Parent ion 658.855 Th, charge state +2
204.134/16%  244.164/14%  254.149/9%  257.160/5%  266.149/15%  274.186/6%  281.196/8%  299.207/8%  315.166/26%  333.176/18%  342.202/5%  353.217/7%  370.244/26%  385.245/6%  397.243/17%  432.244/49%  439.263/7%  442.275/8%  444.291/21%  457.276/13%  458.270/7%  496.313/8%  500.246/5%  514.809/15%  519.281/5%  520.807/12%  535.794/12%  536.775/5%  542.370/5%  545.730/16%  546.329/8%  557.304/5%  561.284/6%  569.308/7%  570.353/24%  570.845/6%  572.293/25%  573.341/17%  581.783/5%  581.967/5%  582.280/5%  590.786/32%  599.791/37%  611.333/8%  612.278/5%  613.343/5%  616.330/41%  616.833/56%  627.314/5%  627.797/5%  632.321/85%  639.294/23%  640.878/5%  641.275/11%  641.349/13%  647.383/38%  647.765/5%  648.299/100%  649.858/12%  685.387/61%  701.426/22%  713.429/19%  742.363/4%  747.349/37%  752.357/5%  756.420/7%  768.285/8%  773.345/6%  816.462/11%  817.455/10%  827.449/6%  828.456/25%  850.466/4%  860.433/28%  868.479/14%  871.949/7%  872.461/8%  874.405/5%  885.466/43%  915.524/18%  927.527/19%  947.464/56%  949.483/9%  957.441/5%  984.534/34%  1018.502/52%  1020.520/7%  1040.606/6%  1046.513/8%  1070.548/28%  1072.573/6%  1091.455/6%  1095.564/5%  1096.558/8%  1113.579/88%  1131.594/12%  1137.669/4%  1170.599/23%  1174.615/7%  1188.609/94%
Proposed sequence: KGIASLDAEVEGK, 99%
PTMs: none; Elemental formula: C56H97N15O21; Intensity explained: 46%; Bonds covered: 12 of 12; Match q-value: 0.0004; Observed mass: 1315.695 Da
Matched peaks: 204.13 is y2+; 281.20 is b3-H2O+; 299.21 is b3+; 315.17 is y3-H2O+; 333.18 is y3+; 353.22 is b4-NH3+; 370.24 is b4+; 385.25 is internal IASL; 432.24 is y4+; 439.26 is b5-H2O+; 457.28 is b5+; 561.28 is y5+; 632.32 is y6+; 685.39 is b7+; 747.35 is y7+; 756.42 is b8+; 860.43 is y8+; 885.47 is b9+; 947.46 is y9+; 984.53 is b10+; 1018.50 is y10+; 1095.56 is b11-H2O+; 1096.56 is b11-NH3+; 1113.58 is b11+; 1131.59 is y11+; 1170.60 is b12+; 1188.61 is y12+

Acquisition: Digestion: trypsin. Acquisition: CID on LTQ Orbitrap Velos.